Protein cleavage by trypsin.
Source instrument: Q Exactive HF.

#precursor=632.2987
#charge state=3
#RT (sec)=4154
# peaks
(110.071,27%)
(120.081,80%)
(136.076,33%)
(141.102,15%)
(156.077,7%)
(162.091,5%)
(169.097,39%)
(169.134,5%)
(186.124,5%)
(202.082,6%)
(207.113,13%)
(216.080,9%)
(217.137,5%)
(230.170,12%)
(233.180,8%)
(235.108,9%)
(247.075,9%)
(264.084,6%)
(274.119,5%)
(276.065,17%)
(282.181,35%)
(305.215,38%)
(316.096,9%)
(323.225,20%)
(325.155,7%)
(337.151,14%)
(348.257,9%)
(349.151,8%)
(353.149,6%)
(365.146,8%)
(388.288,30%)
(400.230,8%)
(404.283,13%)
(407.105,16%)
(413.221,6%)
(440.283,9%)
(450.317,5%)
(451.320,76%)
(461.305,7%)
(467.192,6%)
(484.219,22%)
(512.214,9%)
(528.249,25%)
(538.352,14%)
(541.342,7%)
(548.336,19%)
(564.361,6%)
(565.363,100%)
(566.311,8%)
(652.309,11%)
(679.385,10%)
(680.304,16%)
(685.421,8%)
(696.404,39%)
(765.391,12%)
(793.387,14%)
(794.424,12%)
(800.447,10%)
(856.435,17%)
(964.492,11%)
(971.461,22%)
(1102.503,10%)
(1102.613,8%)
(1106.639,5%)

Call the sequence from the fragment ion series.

The precursor ion (m/z 632.2987, charge 3+) has a neutral mass of 1893.874 Da.

y-ion ladder, read starting at the C-terminus, from H2O plus a proton (19.018):
y1 451.320: +432.302 = K(+304.21)
y2 565.363: +114.043 = N
y3 696.404: +131.041 = M
y4 856.435: +160.031 = C(+57.02)
y5 971.461: +115.026 = D
y6 1102.503: +131.042 = M
End of the y ladder to MH+: 792.38 = a gap that this step does not resolve

We read the b series from the N-terminus, starting from a proton (1.007):
b2 235.108: +234.101 = a mass that would fit A + Y, or F + S, or H + P
b? 349.151: +114.043 = a gap consistent with N, or G + G
b? 512.214: +163.063 = Y
b? 680.304: +168.090 = a mass that would fit A + P
b? 793.387: +113.083 = L/I

These singly charged ions give only part of the sequence: {234.101}{114.043}Y{168.090}LMDC[Carbamidomethyl]MNK[TMTpro]. Any L could be I.

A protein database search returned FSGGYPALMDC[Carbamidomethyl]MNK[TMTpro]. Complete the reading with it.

The gap of 234.101 is FS, calculated 234.100.
The gap of 114.043 is GG, calculated 114.043.
The gap of 168.090 is PA, calculated 168.090.
Total: 1893.875 Da calculated, 1893.874 Da from the precursor.

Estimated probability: 0.99
Interpreted peaks: {"451.320": "y1 +K[TMTpro]", "565.363": "y2 +N", "696.404": "y3 +M", "856.435": "y4 +C[Carbamidomethyl]", "971.461": "y5 +D", "1102.503": "y6 +M", "235.108": "b2 +FS", "349.151": "b4 +GG", "512.214": "b5 +Y", "680.304": "b7 +PA", "793.387": "b8 +L", "548.336": "y2-NH3", "274.119": "b3-H2O", "207.113": "a2", "484.219": "a5", "652.309": "a7", "765.391": "a8", "141.102": "int(PA-CO)", "169.097": "int(PA)", "202.082": "int(SGG)", "247.075": "int(MD)", "276.065": "int(DC[Carbamidomethyl])", "282.181": "int(PAL)", "365.146": "int(SGGY)", "407.105": "int(MDC[Carbamidomethyl])", "413.221": "int(PALM)", "528.249": "int(PALMD)", "120.081": "immonium F", "136.076": "immonium Y", "305.215": "whole tag"}